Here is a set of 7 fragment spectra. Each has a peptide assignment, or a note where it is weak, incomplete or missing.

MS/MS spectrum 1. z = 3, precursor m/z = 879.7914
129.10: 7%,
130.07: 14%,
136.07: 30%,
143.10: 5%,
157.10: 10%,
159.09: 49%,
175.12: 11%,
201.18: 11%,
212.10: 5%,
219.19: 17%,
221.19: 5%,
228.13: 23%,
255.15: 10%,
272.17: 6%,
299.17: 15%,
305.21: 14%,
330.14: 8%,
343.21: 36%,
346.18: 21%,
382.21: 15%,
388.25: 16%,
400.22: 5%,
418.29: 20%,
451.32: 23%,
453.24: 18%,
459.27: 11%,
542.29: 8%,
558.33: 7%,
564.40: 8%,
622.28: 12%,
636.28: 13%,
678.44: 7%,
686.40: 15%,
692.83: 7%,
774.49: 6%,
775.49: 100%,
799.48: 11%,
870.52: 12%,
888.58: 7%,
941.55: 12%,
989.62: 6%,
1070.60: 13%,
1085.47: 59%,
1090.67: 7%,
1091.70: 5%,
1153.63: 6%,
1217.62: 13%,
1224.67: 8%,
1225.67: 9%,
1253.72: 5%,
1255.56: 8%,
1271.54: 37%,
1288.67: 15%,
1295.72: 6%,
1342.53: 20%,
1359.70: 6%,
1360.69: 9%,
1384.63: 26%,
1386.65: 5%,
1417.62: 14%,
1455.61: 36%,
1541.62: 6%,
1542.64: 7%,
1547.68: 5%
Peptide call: [iTRAQ8plex]-SGTSW[Dioxidation]DDWLYTTLPNLK[iTRAQ8plex] (prob. 80%)
Interpreted peaks:
129.10: 7% unknown,
130.07: 14% unknown,
136.07: 30% Y immonium,
143.10: 5% unknown,
157.10: 10% unknown,
159.09: 49% W immonium,
175.12: 11% unknown,
201.18: 11% unknown,
212.10: 5% int(PN),
219.19: 17% unknown,
221.19: 5% unknown,
228.13: 23% int(NL),
255.15: 10% unknown,
272.17: 6% unknown,
299.17: 15% unknown,
305.21: 14% whole tag,
330.14: 8% unknown,
343.21: 36% unknown,
346.18: 21% unknown,
382.21: 15% unknown,
388.25: 16% y(4)²⁺,
400.22: 5% unknown,
418.29: 20% unknown,
451.32: 23% y(1),
453.24: 18% unknown,
459.27: 11% unknown,
542.29: 8% unknown,
558.33: 7% unknown,
564.40: 8% y(2),
622.28: 12% unknown,
636.28: 13% unknown,
678.44: 7% y(3),
686.40: 15% unknown,
692.83: 7% unknown,
774.49: 6% unknown,
775.49: 100% y(4),
799.48: 11% unknown,
870.52: 12% unknown,
888.58: 7% y(5),
941.55: 12% unknown,
989.62: 6% y(6),
1070.60: 13% unknown,
1085.47: 59% b(7),
1090.67: 7% y(7),
1091.70: 5% unknown,
1153.63: 6% unknown,
1217.62: 13% unknown,
1224.67: 8% unknown,
1225.67: 9% unknown,
1253.72: 5% y(8),
1255.56: 8% unknown,
1271.54: 37% b(8),
1288.67: 15% unknown,
1295.72: 6% unknown,
1342.53: 20% unknown,
1359.70: 6% unknown,
1360.69: 9% unknown,
1384.63: 26% b(9),
1386.65: 5% unknown,
1417.62: 14% unknown,
1455.61: 36% unknown,
1541.62: 6% unknown,
1542.64: 7% unknown,
1547.68: 5% b(10)

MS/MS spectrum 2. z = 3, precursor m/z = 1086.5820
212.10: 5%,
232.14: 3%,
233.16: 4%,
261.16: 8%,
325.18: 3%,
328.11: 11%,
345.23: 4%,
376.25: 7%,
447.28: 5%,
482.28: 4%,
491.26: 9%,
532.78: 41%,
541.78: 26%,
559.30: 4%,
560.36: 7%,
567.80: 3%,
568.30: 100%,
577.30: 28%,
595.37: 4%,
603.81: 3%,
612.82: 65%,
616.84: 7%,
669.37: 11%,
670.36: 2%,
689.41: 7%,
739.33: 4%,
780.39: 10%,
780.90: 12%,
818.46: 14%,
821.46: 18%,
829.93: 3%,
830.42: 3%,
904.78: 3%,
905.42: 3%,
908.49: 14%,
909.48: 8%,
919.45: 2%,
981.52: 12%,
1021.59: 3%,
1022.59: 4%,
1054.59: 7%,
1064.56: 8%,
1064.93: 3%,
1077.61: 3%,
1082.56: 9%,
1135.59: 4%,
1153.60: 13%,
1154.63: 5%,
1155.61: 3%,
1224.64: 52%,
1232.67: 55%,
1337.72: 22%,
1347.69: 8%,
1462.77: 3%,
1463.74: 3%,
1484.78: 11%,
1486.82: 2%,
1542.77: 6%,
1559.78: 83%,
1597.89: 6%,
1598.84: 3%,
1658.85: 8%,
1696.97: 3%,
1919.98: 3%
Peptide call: [iTRAQ8plex]-AAIEEYTAALFLVPDDPNLSPELHLGR as its M+2 isotope (prob. 99%)
Interpreted peaks:
212.10: 5% int(PN),
232.14: 3% y(2),
233.16: 4% int(LF-CO),
261.16: 8% int(LF),
325.18: 3% unknown,
328.11: 11% int(PDD),
345.23: 4% y(3),
376.25: 7% b(1),
447.28: 5% b(2),
482.28: 4% y(4),
491.26: 9% unknown,
532.78: 41% unknown,
541.78: 26% unknown,
559.30: 4% y(10)-H2O²⁺,
560.36: 7% b(3),
567.80: 3% unknown,
568.30: 100% unknown,
577.30: 28% unknown,
595.37: 4% y(5),
603.81: 3% unknown,
612.82: 65% unknown,
616.84: 7% y(11)²⁺,
669.37: 11% unknown,
670.36: 2% unknown,
689.41: 7% b(4),
739.33: 4% unknown,
780.39: 10% y(14)²⁺,
780.90: 12% y(14)²⁺ isotope,
818.46: 14% b(5),
821.46: 18% y(7),
829.93: 3% y(15)²⁺,
830.42: 3% unknown,
904.78: 3% unknown,
905.42: 3% unknown,
908.49: 14% y(8),
909.48: 8% unknown,
919.45: 2% unknown,
981.52: 12% b(6),
1021.59: 3% unknown,
1022.59: 4% unknown,
1054.59: 7% unknown,
1064.56: 8% b(7)-H2O,
1064.93: 3% unknown,
1077.61: 3% unknown,
1082.56: 9% b(7),
1135.59: 4% b(8)-H2O,
1153.60: 13% b(8),
1154.63: 5% unknown,
1155.61: 3% unknown,
1224.64: 52% b(9),
1232.67: 55% y(11),
1337.72: 22% b(10),
1347.69: 8% y(12),
1462.77: 3% unknown,
1463.74: 3% unknown,
1484.78: 11% b(11),
1486.82: 2% unknown,
1542.77: 6% y(14)-NH3,
1559.78: 83% y(14),
1597.89: 6% b(12),
1598.84: 3% unknown,
1658.85: 8% y(15),
1696.97: 3% unknown,
1919.98: 3% unknown

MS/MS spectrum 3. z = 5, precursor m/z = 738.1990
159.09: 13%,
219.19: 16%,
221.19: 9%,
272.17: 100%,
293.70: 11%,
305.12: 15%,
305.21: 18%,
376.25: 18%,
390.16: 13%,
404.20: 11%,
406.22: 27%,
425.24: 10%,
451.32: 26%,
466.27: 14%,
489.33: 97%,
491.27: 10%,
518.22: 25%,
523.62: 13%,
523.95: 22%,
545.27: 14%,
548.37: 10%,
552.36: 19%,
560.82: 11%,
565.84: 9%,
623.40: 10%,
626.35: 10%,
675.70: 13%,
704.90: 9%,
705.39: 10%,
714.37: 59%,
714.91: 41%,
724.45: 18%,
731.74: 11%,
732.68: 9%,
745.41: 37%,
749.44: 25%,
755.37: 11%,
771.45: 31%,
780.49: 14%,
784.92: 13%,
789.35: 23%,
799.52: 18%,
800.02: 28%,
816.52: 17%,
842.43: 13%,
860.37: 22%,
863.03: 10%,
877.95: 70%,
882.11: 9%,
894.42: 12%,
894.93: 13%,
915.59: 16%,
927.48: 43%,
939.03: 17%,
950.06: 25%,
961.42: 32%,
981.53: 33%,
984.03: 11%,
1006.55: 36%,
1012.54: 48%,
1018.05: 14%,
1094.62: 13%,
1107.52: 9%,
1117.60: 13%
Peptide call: [iTRAQ8plex]-AIPYEQISLFK[iTRAQ8plex]PVLDAM[Oxidation]ALTADEGTDPR as its M+1 isotope (prob. 85%)
Interpreted peaks:
159.09: 13% unknown,
219.19: 16% unknown,
221.19: 9% unknown,
272.17: 100% y(2),
293.70: 11% unknown,
305.12: 15% unknown,
305.21: 18% whole tag,
376.25: 18% b(1),
390.16: 13% int(PYE),
404.20: 11% unknown,
406.22: 27% unknown,
425.24: 10% int(PVLD),
451.32: 26% unknown,
466.27: 14% unknown,
489.33: 97% b(2),
491.27: 10% unknown,
518.22: 25% int(PYEQ),
523.62: 13% unknown,
523.95: 22% unknown,
545.27: 14% y(5),
548.37: 10% unknown,
552.36: 19% unknown,
560.82: 11% unknown,
565.84: 9% unknown,
623.40: 10% unknown,
626.35: 10% unknown,
675.70: 13% unknown,
704.90: 9% unknown,
705.39: 10% unknown,
714.37: 59% unknown,
714.91: 41% unknown,
724.45: 18% unknown,
731.74: 11% unknown,
732.68: 9% unknown,
745.41: 37% unknown,
749.44: 25% b(4),
755.37: 11% unknown,
771.45: 31% unknown,
780.49: 14% int(SLFK[iTRAQ8plex]),
784.92: 13% unknown,
789.35: 23% y(7),
799.52: 18% unknown,
800.02: 28% unknown,
816.52: 17% unknown,
842.43: 13% unknown,
860.37: 22% y(8),
863.03: 10% unknown,
877.95: 70% unknown,
882.11: 9% unknown,
894.42: 12% y(17)²⁺,
894.93: 13% unknown,
915.59: 16% unknown,
927.48: 43% unknown,
939.03: 17% unknown,
950.06: 25% b(11)²⁺,
961.42: 32% y(9),
981.53: 33% unknown,
984.03: 11% unknown,
1006.55: 36% b(6),
1012.54: 48% unknown,
1018.05: 14% unknown,
1094.62: 13% unknown,
1107.52: 9% unknown,
1117.60: 13% unknown

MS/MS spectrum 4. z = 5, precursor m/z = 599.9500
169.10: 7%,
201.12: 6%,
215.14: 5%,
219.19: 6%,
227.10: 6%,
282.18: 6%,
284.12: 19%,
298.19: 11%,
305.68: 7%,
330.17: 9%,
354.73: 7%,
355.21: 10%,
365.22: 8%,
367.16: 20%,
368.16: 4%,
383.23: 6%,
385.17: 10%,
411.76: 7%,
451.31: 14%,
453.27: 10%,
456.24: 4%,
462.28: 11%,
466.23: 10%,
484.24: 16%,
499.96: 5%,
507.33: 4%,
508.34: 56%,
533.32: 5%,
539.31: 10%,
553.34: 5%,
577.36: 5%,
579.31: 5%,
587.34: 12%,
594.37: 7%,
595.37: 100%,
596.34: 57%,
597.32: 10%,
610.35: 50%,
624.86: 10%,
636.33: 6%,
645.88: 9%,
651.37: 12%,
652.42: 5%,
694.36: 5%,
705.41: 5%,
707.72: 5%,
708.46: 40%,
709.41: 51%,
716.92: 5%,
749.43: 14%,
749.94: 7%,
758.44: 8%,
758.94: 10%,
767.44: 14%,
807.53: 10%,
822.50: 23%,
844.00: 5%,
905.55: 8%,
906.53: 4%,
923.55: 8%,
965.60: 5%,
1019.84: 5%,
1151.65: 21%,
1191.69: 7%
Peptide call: [iTRAQ8plex]-SFAVLTLDPALTVAVPEGTVISGK[iTRAQ8plex] as its M+2 isotope (prob. 99%)
Interpreted peaks:
169.10: 7% int(PA),
201.12: 6% int(TV),
215.14: 5% int(LT),
219.19: 6% unknown,
227.10: 6% unknown,
282.18: 6% int(PAL),
284.12: 19% int(DPA),
298.19: 11% y(3)²⁺,
305.68: 7% unknown,
330.17: 9% int(TLD),
354.73: 7% y(4)²⁺,
355.21: 10% unknown,
365.22: 8% unknown,
367.16: 20% unknown,
368.16: 4% unknown,
383.23: 6% int(PALT),
385.17: 10% int(PEGT),
411.76: 7% unknown,
451.31: 14% y(1),
453.27: 10% unknown,
456.24: 4% unknown,
462.28: 11% unknown,
466.23: 10% unknown,
484.24: 16% int(PEGTV),
499.96: 5% unknown,
507.33: 4% unknown,
508.34: 56% y(2),
533.32: 5% unknown,
539.31: 10% b(2),
553.34: 5% int(PALTVA),
577.36: 5% y(3)-H2O,
579.31: 5% unknown,
587.34: 12% y(9)-H2O²⁺,
594.37: 7% unknown,
595.37: 100% y(3),
596.34: 57% y(9)²⁺,
597.32: 10% unknown,
610.35: 50% b(3),
624.86: 10% unknown,
636.33: 6% unknown,
645.88: 9% y(10)²⁺,
651.37: 12% unknown,
652.42: 5% unknown,
694.36: 5% unknown,
705.41: 5% unknown,
707.72: 5% unknown,
708.46: 40% y(4),
709.41: 51% b(4),
716.92: 5% unknown,
749.43: 14% unknown,
749.94: 7% unknown,
758.44: 8% unknown,
758.94: 10% unknown,
767.44: 14% unknown,
807.53: 10% y(5),
822.50: 23% b(5),
844.00: 5% unknown,
905.55: 8% b(6)-H2O,
906.53: 4% unknown,
923.55: 8% b(6),
965.60: 5% y(7),
1019.84: 5% unknown,
1151.65: 21% b(8),
1191.69: 7% y(9)

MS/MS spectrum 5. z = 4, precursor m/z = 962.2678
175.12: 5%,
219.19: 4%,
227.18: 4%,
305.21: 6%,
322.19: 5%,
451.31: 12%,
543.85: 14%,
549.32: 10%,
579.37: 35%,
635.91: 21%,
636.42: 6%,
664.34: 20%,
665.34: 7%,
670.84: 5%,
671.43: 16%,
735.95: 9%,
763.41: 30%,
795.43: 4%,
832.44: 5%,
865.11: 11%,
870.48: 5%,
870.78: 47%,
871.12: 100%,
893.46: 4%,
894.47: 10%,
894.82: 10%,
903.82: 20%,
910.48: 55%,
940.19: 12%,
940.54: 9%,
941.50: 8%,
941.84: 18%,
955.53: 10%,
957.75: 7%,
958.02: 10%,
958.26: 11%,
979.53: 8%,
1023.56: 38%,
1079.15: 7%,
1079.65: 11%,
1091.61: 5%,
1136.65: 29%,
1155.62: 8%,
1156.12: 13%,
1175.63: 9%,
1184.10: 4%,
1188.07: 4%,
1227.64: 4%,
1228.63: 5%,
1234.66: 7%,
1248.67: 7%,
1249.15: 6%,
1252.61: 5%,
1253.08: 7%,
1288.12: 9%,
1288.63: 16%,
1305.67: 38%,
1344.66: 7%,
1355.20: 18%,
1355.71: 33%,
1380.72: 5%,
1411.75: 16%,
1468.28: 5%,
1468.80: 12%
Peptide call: [iTRAQ8plex]-ARVALTGLAIAEYFRDEEGQDVLLFVDNIFR as its M+1 isotope (prob. 99%)
Interpreted peaks:
175.12: 5% y(1),
219.19: 4% unknown,
227.18: 4% int(LL),
305.21: 6% whole tag,
322.19: 5% y(2),
451.31: 12% unknown,
543.85: 14% b(8)²⁺,
549.32: 10% y(4),
579.37: 35% b(9)²⁺,
635.91: 21% b(10)²⁺,
636.42: 6% unknown,
664.34: 20% y(5),
665.34: 7% unknown,
670.84: 5% unknown,
671.43: 16% b(11)²⁺,
735.95: 9% b(12)²⁺,
763.41: 30% y(6),
795.43: 4% unknown,
832.44: 5% b(20)³⁺,
865.11: 11% unknown,
870.48: 5% unknown,
870.78: 47% b(21)³⁺,
871.12: 100% b(21)³⁺ isotope,
893.46: 4% y(7)-NH3,
894.47: 10% unknown,
894.82: 10% unknown,
903.82: 20% b(22)³⁺,
910.48: 55% y(7),
940.19: 12% unknown,
940.54: 9% unknown,
941.50: 8% b(23)³⁺,
941.84: 18% b(23)³⁺ isotope,
955.53: 10% unknown,
957.75: 7% parent-NH3⁴⁺,
958.02: 10% unknown,
958.26: 11% unknown,
979.53: 8% unknown,
1023.56: 38% y(8),
1079.15: 7% unknown,
1079.65: 11% unknown,
1091.61: 5% unknown,
1136.65: 29% y(9),
1155.62: 8% b(18)²⁺,
1156.12: 13% b(18)²⁺ isotope,
1175.63: 9% b(19)-NH3²⁺,
1184.10: 4% unknown,
1188.07: 4% y(19)²⁺,
1227.64: 4% unknown,
1228.63: 5% unknown,
1234.66: 7% unknown,
1248.67: 7% unknown,
1249.15: 6% unknown,
1252.61: 5% y(20)²⁺,
1253.08: 7% unknown,
1288.12: 9% y(21)²⁺,
1288.63: 16% y(21)²⁺ isotope,
1305.67: 38% b(21)²⁺,
1344.66: 7% y(22)²⁺,
1355.20: 18% b(22)²⁺,
1355.71: 33% b(22)²⁺ isotope,
1380.72: 5% unknown,
1411.75: 16% b(23)²⁺,
1468.28: 5% b(24)²⁺,
1468.80: 12% b(24)²⁺ isotope

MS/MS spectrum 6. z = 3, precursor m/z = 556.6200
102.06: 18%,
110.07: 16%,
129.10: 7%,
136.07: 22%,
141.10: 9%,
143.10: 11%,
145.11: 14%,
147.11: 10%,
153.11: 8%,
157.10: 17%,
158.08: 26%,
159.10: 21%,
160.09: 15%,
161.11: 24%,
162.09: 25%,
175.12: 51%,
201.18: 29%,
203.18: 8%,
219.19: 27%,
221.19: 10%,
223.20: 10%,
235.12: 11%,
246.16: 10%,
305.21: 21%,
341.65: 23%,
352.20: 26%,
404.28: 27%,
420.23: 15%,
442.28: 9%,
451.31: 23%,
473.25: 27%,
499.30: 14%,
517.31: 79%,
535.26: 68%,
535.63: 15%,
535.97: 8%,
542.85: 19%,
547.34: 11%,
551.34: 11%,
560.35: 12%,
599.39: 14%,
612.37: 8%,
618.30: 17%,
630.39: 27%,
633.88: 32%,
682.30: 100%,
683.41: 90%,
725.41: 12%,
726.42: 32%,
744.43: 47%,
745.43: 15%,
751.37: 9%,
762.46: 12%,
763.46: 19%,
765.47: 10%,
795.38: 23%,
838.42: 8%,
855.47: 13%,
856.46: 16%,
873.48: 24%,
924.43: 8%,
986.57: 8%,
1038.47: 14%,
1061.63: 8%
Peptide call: [iTRAQ8plex]-DDM[Oxidation]IQ[Deamidated]NLGTIAR (prob. 98%)
Interpreted peaks:
102.06: 18% unknown,
110.07: 16% unknown,
129.10: 7% unknown,
136.07: 22% unknown,
141.10: 9% unknown,
143.10: 11% unknown,
145.11: 14% unknown,
147.11: 10% unknown,
153.11: 8% unknown,
157.10: 17% unknown,
158.08: 26% unknown,
159.10: 21% unknown,
160.09: 15% unknown,
161.11: 24% unknown,
162.09: 25% unknown,
175.12: 51% y(1),
201.18: 29% unknown,
203.18: 8% unknown,
219.19: 27% unknown,
221.19: 10% unknown,
223.20: 10% unknown,
235.12: 11% unknown,
246.16: 10% y(2),
305.21: 21% whole tag,
341.65: 23% unknown,
352.20: 26% unknown,
404.28: 27% unknown,
420.23: 15% b(1),
442.28: 9% y(4)-H2O,
451.31: 23% unknown,
473.25: 27% unknown,
499.30: 14% y(5)-H2O,
517.31: 79% y(5),
535.26: 68% b(2),
535.63: 15% unknown,
535.97: 8% unknown,
542.85: 19% unknown,
547.34: 11% unknown,
551.34: 11% unknown,
560.35: 12% unknown,
599.39: 14% unknown,
612.37: 8% y(6)-H2O,
618.30: 17% b(3)-CH4SO,
630.39: 27% y(6),
633.88: 32% unknown,
682.30: 100% b(3),
683.41: 90% unknown,
725.41: 12% unknown,
726.42: 32% y(7)-H2O,
744.43: 47% y(7),
745.43: 15% unknown,
751.37: 9% unknown,
762.46: 12% unknown,
763.46: 19% unknown,
765.47: 10% unknown,
795.38: 23% b(4),
838.42: 8% unknown,
855.47: 13% y(8)-H2O,
856.46: 16% y(8)-NH3,
873.48: 24% y(8),
924.43: 8% b(5),
986.57: 8% y(9),
1038.47: 14% b(6),
1061.63: 8% unknown

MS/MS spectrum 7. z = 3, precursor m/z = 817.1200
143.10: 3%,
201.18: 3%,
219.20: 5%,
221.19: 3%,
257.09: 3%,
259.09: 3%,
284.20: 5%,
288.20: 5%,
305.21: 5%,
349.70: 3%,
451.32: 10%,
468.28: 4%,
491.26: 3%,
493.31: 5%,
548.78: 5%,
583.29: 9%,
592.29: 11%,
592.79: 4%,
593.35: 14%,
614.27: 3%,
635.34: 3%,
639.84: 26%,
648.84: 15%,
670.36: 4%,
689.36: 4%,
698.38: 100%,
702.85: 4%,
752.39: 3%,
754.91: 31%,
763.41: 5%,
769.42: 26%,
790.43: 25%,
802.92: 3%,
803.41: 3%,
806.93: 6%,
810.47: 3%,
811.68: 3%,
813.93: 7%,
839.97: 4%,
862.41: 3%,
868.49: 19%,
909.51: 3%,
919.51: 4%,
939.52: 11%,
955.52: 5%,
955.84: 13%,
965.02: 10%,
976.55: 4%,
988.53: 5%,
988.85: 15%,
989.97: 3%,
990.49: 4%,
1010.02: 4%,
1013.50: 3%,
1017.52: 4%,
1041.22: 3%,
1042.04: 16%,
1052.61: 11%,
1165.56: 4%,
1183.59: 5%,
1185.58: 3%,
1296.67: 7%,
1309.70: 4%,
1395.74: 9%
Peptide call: [iTRAQ8plex]-YGTQNLDSLVLAVAPTPDLR as its M+2 isotope (prob. 90%)
Interpreted peaks:
143.10: 3% unknown,
201.18: 3% unknown,
219.20: 5% unknown,
221.19: 3% unknown,
257.09: 3% unknown,
259.09: 3% unknown,
284.20: 5% int(VLA),
288.20: 5% y(2),
305.21: 5% whole tag,
349.70: 3% y(6)²⁺,
451.32: 10% unknown,
468.28: 4% b(1),
491.26: 3% unknown,
493.31: 5% unknown,
548.78: 5% unknown,
583.29: 9% unknown,
592.29: 11% unknown,
592.79: 4% unknown,
593.35: 14% unknown,
614.27: 3% unknown,
635.34: 3% unknown,
639.84: 26% unknown,
648.84: 15% unknown,
670.36: 4% unknown,
689.36: 4% unknown,
698.38: 100% y(6),
702.85: 4% unknown,
752.39: 3% y(7)-NH3,
754.91: 31% unknown,
763.41: 5% unknown,
769.42: 26% y(7),
790.43: 25% unknown,
802.92: 3% unknown,
803.41: 3% unknown,
806.93: 6% unknown,
810.47: 3% unknown,
811.68: 3% unknown,
813.93: 7% unknown,
839.97: 4% unknown,
862.41: 3% unknown,
868.49: 19% y(8),
909.51: 3% unknown,
919.51: 4% unknown,
939.52: 11% y(9),
955.52: 5% unknown,
955.84: 13% unknown,
965.02: 10% unknown,
976.55: 4% unknown,
988.53: 5% unknown,
988.85: 15% unknown,
989.97: 3% unknown,
990.49: 4% unknown,
1010.02: 4% unknown,
1013.50: 3% unknown,
1017.52: 4% unknown,
1041.22: 3% unknown,
1042.04: 16% unknown,
1052.61: 11% y(10),
1165.56: 4% unknown,
1183.59: 5% b(8),
1185.58: 3% unknown,
1296.67: 7% b(9),
1309.70: 4% unknown,
1395.74: 9% b(10)

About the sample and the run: Sample organism: Phaeodactylum tricornutum. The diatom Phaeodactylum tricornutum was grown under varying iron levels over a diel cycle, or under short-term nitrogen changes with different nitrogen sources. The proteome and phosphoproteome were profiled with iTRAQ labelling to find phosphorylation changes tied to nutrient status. The proteins were cleaved with trypsin. Acquisition instrument: LTQ Orbitrap Velos.